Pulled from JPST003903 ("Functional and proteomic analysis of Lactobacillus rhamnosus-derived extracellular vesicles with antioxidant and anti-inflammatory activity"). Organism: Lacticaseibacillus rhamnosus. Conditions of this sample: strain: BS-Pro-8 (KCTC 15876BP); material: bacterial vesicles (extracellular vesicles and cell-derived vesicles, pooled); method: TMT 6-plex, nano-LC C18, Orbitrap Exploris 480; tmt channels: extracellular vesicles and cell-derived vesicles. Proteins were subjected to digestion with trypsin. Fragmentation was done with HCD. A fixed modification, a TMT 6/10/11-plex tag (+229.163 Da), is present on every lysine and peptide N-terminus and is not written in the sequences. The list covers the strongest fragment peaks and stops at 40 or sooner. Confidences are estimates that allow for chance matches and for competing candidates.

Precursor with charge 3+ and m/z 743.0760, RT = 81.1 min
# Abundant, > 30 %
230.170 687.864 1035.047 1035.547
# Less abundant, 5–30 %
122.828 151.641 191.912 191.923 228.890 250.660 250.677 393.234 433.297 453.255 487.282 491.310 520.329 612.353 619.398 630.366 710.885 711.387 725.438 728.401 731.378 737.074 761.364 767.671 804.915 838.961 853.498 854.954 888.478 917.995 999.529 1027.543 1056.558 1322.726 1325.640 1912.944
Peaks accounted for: whole tag 230.170 | b1 393.234 | y2 433.297 | b6++ 453.255 | y3 520.329 | y4 619.398 | b11++ 687.864 | b12++ 731.378 | precursor-H2O+++ 737.074 | b13++ 804.915 | y14++ 838.961 | y6 853.498 | b6-NH3 888.478 | y16++ 917.995 | b8-NH3 1056.558 | y11 1322.726
Plausible peptides:
* YTGPTRPAVSDSFVSGK (99%)
Modified residues: only the fixed ones
Intensity explained: 40%